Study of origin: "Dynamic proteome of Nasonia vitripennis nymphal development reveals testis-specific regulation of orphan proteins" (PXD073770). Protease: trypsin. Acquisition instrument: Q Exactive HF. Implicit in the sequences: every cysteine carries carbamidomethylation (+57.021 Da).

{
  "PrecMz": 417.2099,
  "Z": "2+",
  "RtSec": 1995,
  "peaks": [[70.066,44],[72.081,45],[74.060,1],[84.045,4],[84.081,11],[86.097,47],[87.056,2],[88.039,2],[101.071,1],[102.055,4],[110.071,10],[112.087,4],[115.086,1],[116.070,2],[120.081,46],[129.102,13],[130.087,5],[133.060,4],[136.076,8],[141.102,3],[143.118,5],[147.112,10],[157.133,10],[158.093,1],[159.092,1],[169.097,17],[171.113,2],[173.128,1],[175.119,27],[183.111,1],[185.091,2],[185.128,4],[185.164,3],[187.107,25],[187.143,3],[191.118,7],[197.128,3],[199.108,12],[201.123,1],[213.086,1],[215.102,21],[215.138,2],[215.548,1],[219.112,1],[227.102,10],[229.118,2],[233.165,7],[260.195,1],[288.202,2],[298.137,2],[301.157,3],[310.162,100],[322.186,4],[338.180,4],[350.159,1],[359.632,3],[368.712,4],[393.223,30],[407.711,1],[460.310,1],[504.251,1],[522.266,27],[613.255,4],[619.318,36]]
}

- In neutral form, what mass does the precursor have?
  832.405 Da, obtained as 2 × (m/z − 1.00728).

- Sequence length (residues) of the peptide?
  7 residues in total.

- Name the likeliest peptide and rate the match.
  VDPEAFR (0.99)

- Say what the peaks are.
  immonium P = 70.066 | immonium V = 72.081 | immonium E-H2O = 84.045 | immonium D = 88.039 | immonium E = 102.055 | immonium R-NH3 = 112.087 | immonium F = 120.081 | y1-NH3+ = 158.093 | y1+ = 175.119 | internal DP-CO = 185.091 | a2+ = 187.107 | internal AF-CO = 191.118 | internal PE-CO = 199.108 | internal DP = 213.086 | b2+ = 215.102 | internal AF = 219.112 | internal PE = 227.102 | internal PEA = 298.137 | y5-H2O++ = 301.157 | y5++ = 310.162 | y2+ = 322.186 | y3+ = 393.223 | y4-H2O+ = 504.251 | y4+ = 522.266 | y5+ = 619.318